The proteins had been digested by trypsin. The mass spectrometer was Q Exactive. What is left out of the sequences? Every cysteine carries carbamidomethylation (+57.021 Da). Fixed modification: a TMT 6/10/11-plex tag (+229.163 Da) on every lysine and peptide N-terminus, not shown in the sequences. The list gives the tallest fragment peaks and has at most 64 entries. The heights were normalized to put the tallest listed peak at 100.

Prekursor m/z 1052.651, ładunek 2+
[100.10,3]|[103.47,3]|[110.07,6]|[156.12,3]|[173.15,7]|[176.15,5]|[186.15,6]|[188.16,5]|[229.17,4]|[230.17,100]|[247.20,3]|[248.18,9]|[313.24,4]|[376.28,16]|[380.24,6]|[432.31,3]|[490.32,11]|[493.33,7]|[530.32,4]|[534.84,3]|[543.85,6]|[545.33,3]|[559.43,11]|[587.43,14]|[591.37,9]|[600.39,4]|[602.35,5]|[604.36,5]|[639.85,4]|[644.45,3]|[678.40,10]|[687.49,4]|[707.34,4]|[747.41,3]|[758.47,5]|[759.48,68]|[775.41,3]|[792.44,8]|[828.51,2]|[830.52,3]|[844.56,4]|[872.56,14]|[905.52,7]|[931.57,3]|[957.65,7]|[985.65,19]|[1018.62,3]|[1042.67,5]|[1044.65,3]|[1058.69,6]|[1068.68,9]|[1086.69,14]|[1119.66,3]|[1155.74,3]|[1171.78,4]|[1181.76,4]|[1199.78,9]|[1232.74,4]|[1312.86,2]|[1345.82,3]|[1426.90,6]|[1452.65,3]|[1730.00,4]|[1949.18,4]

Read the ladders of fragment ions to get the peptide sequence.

The precursor's neutral mass is 2103.287 Da, given m/z 1052.651 and charge 2+.

With water plus a proton (19.018) as the starting point, the y ladder from the C-terminus reads:
y1 376.28: +357.26 = K(+229.16)
y2 490.32: +114.04 = N
y3 591.37: +101.05 = T
y4 678.40: +87.03 = S
y5 792.44: +114.04 = N
y6 905.52: +113.08 = L/I
y7 1018.62: +113.10 = L/I
y8 1119.66: +101.04 = T
y9 1232.74: +113.08 = L/I
y10 1345.82: +113.08 = L/I
Mass difference, last y ion to MH+: 758.47 = a gap, left open

b series, read from the N-terminus, beginning at a proton (1.007):
b1 587.43: +586.42 = K(+229.16) with the terminal +229.16
b2 644.45: +57.02 = G
b3 759.48: +115.03 = D
b4 872.56: +113.08 = L/I
b5 985.65: +113.09 = L/I
b6 1086.69: +101.04 = T
b7 1199.78: +113.09 = L/I
b8 1312.86: +113.08 = L/I
b9 1426.90: +114.04 = N

Match = KGDILTLLNSTNK, mass (calc.) = 2103.287 Da. Note that the steps do not separate L from I.

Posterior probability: 99%
Annotated peaks:
  230.17 intact tag
  759.48 b3
  985.65 b5
  376.28 y1
  1086.69 b6
  872.56 b4
  587.43 b1
  559.43 a1
  490.32 y2
  678.40 y4
  1068.68 b6-H2O
  1199.78 b7
  591.37 y3
  792.44 y5
  905.52 y6
  957.65 a5
  543.85 b6++
  1426.90 b9
  1058.69 a6
  844.56 a4
  1181.76 b7-H2O
  600.39 b7++
  1232.74 y9
  1171.78 a7
  644.45 b2
  1119.66 y8
  1345.82 y10
  775.41 y5-NH3
  1018.62 y7
  534.84 b6-H2O++
  1312.86 b8